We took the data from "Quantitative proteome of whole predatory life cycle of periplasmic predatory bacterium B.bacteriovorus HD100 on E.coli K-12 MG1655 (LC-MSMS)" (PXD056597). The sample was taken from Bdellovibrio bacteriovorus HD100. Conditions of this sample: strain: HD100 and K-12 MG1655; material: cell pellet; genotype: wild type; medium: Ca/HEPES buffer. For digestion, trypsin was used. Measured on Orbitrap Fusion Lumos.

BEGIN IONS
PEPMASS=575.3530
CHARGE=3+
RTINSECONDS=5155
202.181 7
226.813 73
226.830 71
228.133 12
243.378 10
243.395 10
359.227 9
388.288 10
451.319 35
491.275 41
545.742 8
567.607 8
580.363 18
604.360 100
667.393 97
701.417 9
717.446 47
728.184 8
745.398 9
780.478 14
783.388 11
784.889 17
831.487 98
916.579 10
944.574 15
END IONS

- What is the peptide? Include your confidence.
  (+304.21)-ADLINLISEK(+304.21) [firm]

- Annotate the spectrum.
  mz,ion
451.319,y1+
580.363,y2+
667.393,y3+
780.478,y4+
491.275,b2+
604.360,b3+
717.446,b4+
831.487,b5+
944.574,b6+
916.579,a6+
228.133,internal IN

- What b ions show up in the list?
  b2, b3, b4, b5 and b6.